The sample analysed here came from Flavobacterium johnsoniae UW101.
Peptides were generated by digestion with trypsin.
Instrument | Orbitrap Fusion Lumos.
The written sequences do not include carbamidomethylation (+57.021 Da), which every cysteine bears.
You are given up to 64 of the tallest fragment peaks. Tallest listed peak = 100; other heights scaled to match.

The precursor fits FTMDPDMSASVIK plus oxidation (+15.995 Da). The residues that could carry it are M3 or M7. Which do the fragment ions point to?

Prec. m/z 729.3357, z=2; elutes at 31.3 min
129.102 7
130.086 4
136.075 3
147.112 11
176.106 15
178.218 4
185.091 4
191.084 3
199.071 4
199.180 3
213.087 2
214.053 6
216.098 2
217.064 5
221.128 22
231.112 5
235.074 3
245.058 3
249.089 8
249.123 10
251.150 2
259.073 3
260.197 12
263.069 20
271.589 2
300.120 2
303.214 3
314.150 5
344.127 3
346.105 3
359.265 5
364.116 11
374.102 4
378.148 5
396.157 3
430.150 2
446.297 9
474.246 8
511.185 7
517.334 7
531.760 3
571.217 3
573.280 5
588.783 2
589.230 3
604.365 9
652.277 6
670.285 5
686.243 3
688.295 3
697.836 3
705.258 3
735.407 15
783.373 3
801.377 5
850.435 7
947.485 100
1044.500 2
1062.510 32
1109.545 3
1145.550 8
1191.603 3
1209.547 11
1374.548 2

Site = M3; peptide = FTM(+15.99)DPDMSASVIK. The evidence from y7 at 735.407, y9 at 947.485 and y10 at 1062.510 fits M3 and not M7.

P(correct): 99%
Interpreted peaks: 129.102 = y1-H2O, 130.086 = y1-NH3, 147.112 = y1, 185.091 = int(DP-CO), 213.087 = int(DP), 221.128 = a2, 231.112 = b2-H2O, 235.074 = int(M(+15.99)D-CO), 249.089 = int(TM(+15.99)), 249.123 = b2, 260.197 = y2, 263.069 = int(M(+15.99)D), 344.127 = int(PDM), 346.105 = int(TM(+15.99)D-H2O), 359.265 = y3, 364.116 = int(TM(+15.99)D), 378.148 = b3-H2O, 396.157 = b3, 446.297 = y4, 474.246 = y9++, 511.185 = b4, 517.334 = y5, 531.760 = y10++, 589.230 = int(PDMSAS), 604.365 = y6, 705.258 = b6-H2O, 735.407 = y7, 850.435 = y8, 947.485 = y9, 1044.500 = y10-H2O, 1062.510 = y10, 1145.550 = y11-CH4SO, 1209.547 = y11